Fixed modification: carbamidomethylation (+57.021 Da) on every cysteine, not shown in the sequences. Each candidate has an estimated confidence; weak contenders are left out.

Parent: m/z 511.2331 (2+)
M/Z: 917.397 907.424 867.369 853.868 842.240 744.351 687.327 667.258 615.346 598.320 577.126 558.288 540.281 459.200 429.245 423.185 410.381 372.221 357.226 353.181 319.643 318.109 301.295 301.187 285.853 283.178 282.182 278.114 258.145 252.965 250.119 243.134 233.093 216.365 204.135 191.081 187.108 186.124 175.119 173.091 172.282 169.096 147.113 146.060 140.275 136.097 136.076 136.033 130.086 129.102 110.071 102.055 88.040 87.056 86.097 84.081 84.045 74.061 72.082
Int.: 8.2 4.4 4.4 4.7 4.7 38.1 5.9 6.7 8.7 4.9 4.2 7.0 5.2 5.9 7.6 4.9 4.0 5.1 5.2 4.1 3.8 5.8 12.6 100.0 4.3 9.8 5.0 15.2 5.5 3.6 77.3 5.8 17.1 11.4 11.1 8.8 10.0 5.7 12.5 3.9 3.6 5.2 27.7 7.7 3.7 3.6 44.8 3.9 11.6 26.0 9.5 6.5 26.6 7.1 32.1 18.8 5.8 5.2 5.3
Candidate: NYGEEGAPGK
Estimated confidence: 99%
Elemental formula: C43H64N12O17 | Mass error: +0.4 ppm | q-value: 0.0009 | Order not shown by the fragments: none
Fragment ions: 147.11 [y1], 204.14 [y2], 301.19 [y3], 372.22 [y4], 429.25 [y5], 558.29 [y6], 687.33 [y7], 744.35 [y8], 907.42 [y9], 278.11 [b2], 129.10 [y1-18], 130.09 [y1-17], 186.12 [y2-18], 187.11 [y2-17], 283.18 [y3-18], 540.28 [y6-18], 318.11 [b3-17], 87.06 [a1], 250.12 [a2], 169.10 [AP internal], 84.05 [imm. E-18], 84.08 [imm. K-17], 102.06 [imm. E], 136.08 [imm. Y]

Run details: Species sampled: Homo sapiens. Pooled plasma or CSF digested with lab-specific protocols (in-gel, in-solution, SP3, PreOmics kits; trypsin or LysC-trypsin), iRT peptides spiked; nano/micro-flow LC on Orbitrap (Exploris, Q Exactive HF/HF-X) or timsTOF, DDA and DIA, ten replicates per setup. Proteolytic enzyme: trypsin. MS/MS fragmentation: HCD.